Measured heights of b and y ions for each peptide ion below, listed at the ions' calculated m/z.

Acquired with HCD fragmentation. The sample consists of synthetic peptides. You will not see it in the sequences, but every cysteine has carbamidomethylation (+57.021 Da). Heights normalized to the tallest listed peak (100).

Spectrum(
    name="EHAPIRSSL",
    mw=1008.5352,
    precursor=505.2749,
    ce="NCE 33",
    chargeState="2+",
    msms=[(110.071, 8, "Imm-H"), (132.102, 2, "y1"), (219.134, 1, "y2"), (267.109, 85, "b2"), (336.706, 4, "y6(2+)"), (338.146, 41, "b3"), (439.728, 4, "b8(2+)"), (440.754, 18, "y8(2+)"), (462.267, 5, "y4"), (575.351, 4, "y5"), (672.404, 100, "y6"), (743.441, 71, "y7")]
)

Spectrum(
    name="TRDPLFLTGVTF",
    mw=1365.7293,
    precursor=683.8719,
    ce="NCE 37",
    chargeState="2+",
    msms=[(166.086, 49, "y1"), (267.134, 84, "y2"), (365.698, 6, "b6(2+)"), (366.202, 1, "y3"), (373.183, 33, "b3"), (422.240, 3, "b7(2+)"), (470.236, 3, "b4"), (472.764, 3, "b8(2+)"), (501.274, 3, "b9(2+)"), (524.271, 1, "y5"), (583.320, 44, "b5"), (601.332, 2, "b11(2+)"), (730.388, 93, "b6"), (843.472, 35, "b7"), (944.520, 13, "b8"), (1001.541, 100, "b9"), (1100.610, 21, "b10"), (1201.658, 1, "b11")]
)

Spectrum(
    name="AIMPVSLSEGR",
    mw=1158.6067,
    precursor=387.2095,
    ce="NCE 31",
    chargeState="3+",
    msms=[(175.119, 12, "y1"), (181.095, 4, "y3(2+)"), (185.128, 30, "b2"), (232.140, 24, "y2"), (316.169, 4, "b3"), (361.183, 3, "y3"), (422.730, 12, "y8(2+)"), (448.215, 15, "y4"), (561.299, 16, "y5"), (648.331, 100, "y6"), (747.400, 35, "y7"), (844.452, 14, "y8")]
)

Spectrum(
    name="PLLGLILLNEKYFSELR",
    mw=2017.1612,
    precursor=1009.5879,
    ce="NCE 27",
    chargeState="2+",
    msms=[(175.119, 21, "y1"), (211.144, 26, "b2"), (288.203, 41, "y2"), (324.228, 23, "b3"), (381.250, 35, "b4"), (417.246, 5, "y3"), (494.334, 82, "b5"), (504.278, 18, "y4"), (607.418, 100, "b6"), (651.346, 25, "y5"), (720.502, 81, "b7"), (762.925, 15, "y12(2+)"), (814.409, 48, "y6"), (819.467, 13, "y13(2+)"), (833.586, 43, "b8"), (847.977, 50, "y14(2+)"), (904.519, 78, "y15(2+)"), (942.504, 37, "y7"), (947.629, 12, "b9"), (961.062, 15, "y16(2+)"), (1071.547, 28, "y8"), (1076.671, 18, "b10"), (1185.590, 91, "y9"), (1204.766, 17, "b11"), (1298.674, 65, "y10"), (1367.830, 10, "b12"), (1411.758, 71, "y11"), (1514.898, 5, "b13"), (1524.842, 33, "y12"), (1694.948, 5, "y14"), (1730.973, 4, "b15")]
)

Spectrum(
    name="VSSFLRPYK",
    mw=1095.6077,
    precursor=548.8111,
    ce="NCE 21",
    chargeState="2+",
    msms=[(147.113, 21, "y1"), (187.108, 48, "b2"), (407.229, 28, "y3"), (455.761, 100, "y7(2+)"), (499.277, 76, "y8(2+)"), (534.292, 8, "b5"), (563.330, 25, "y4"), (676.414, 30, "y5"), (690.393, 29, "b6"), (823.482, 22, "y6"), (910.515, 79, "y7"), (950.509, 24, "b8"), (997.547, 30, "y8")]
)

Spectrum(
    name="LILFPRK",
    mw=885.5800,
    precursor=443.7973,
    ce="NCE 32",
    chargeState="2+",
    msms=[(147.113, 1, "y1"), (227.175, 24, "b2"), (274.171, 1, "y4(2+)"), (330.713, 3, "y5(2+)"), (340.259, 2, "b3"), (387.255, 3, "y6(2+)"), (400.267, 21, "y3"), (547.335, 29, "y4"), (660.419, 100, "y5"), (773.503, 9, "y6")]
)

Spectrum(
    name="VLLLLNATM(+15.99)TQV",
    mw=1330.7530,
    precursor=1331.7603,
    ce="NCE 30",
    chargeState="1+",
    msms=[(213.160, 37, "b2"), (246.145, 10, "y2"), (326.244, 100, "b3"), (347.193, 9, "y3"), (439.328, 80, "b4"), (494.228, 15, "y4"), (552.412, 22, "b5"), (595.276, 13, "y5"), (666.455, 16, "b6"), (737.492, 48, "b7"), (893.440, 10, "y8")]
)

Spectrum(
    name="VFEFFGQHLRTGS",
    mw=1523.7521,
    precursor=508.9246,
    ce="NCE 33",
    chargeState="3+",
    msms=[(106.050, 3, "y1"), (163.071, 3, "y2"), (247.144, 64, "b2"), (264.119, 6, "y3"), (335.685, 29, "y6(2+)"), (376.187, 8, "b3"), (399.714, 4, "y7(2+)"), (420.220, 65, "y4"), (428.225, 52, "y8(2+)"), (501.759, 100, "y9(2+)"), (533.304, 54, "y5"), (575.294, 90, "y10(2+)"), (639.815, 64, "y11(2+)"), (670.363, 60, "y6"), (713.349, 44, "y12(2+)"), (798.422, 12, "y7"), (855.443, 67, "y8"), (1002.512, 37, "y9"), (1149.580, 15, "y10"), (1278.623, 1, "y11")]
)

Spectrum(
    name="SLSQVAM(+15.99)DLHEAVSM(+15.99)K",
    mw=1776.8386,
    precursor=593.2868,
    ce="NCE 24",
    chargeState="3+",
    msms=[(147.113, 1, "y1"), (201.123, 32, "b2"), (288.155, 6, "b3"), (381.180, 5, "y3"), (409.197, 1, "y7(2+)"), (416.214, 3, "b4"), (465.739, 5, "y8(2+)"), (480.249, 2, "y4"), (515.282, 3, "b5"), (523.253, 2, "y9(2+)"), (551.286, 2, "y5"), (596.770, 9, "y10(2+)"), (632.289, 64, "y11(2+)"), (680.328, 2, "y6"), (681.823, 62, "y12(2+)"), (745.853, 15, "y13(2+)"), (789.369, 100, "y14(2+)"), (817.387, 2, "y7"), (1045.498, 2, "y9"), (1263.571, 1, "y11")]
)